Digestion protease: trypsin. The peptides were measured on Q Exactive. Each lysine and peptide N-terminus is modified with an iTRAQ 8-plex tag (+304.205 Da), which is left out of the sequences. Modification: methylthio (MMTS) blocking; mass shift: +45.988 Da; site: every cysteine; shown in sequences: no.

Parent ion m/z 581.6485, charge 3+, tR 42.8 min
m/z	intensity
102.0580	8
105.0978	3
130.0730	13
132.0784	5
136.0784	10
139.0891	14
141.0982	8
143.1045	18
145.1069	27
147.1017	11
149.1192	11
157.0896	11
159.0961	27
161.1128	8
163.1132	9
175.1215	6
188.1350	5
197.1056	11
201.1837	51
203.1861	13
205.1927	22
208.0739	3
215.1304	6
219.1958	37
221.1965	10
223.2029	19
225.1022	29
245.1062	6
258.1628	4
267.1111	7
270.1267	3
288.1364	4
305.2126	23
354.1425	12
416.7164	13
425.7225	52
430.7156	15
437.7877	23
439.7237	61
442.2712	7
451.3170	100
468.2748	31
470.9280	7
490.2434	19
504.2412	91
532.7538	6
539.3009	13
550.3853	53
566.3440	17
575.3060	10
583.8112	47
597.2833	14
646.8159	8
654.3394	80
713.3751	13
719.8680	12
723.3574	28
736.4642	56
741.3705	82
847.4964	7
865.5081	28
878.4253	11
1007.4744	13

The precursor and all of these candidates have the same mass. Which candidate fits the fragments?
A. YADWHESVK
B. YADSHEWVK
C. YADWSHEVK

Answer: B
Compare the matched b and y ions: 6 for A, 13 for B and 7 for C.

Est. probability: 99%
Annotated peaks: 136.0784 (immonium Y), 305.2126 (tag ion), 354.1425 (int(SHE)), 430.7156 (b5-H2O 2+), 439.7237 (b5 2+), 451.3170 (y1), 468.2748 (b1), 504.2412 (b6 2+), 550.3853 (y2), 597.2833 (b7 2+), 646.8159 (b8 2+), 654.3394 (b3), 713.3751 (a4), 723.3574 (b4-H2O), 736.4642 (y3), 741.3705 (b4), 847.4964 (y4-H2O), 865.5081 (y4), 878.4253 (b5), 1007.4744 (b6)